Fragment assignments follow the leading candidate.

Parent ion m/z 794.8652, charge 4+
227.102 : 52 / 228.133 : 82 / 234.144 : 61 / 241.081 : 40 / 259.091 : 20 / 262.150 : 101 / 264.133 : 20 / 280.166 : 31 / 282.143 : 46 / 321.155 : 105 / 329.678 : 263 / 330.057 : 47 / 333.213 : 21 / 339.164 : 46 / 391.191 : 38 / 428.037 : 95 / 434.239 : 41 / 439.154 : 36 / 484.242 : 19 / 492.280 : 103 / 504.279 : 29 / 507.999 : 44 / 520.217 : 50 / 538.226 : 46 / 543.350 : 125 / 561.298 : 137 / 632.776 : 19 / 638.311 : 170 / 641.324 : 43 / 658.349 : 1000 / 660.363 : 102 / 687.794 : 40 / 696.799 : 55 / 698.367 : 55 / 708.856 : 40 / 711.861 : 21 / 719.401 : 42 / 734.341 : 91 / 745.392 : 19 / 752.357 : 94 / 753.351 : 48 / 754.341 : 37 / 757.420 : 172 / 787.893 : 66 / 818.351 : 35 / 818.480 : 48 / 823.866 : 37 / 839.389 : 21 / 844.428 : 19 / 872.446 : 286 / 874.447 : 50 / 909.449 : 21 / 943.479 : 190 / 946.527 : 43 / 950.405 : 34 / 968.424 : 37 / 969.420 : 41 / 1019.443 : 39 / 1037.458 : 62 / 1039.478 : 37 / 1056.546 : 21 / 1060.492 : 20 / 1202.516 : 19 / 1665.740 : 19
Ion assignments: nothing assigned
Assignment: no confident match
Neutral mass: 3175.432 Da

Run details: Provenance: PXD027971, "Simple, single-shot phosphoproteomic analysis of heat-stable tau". The study covers Macaca mulatta and Rattus norvegicus. Experimental condition: material: dorsolateral prefrontal cortex; time: 28.6 years of age; age group: aged; extract: heat-stable fraction, TiO2 phosphopeptide enrichment. Peptides were generated by digestion with trypsin. Instrument | Q Exactive.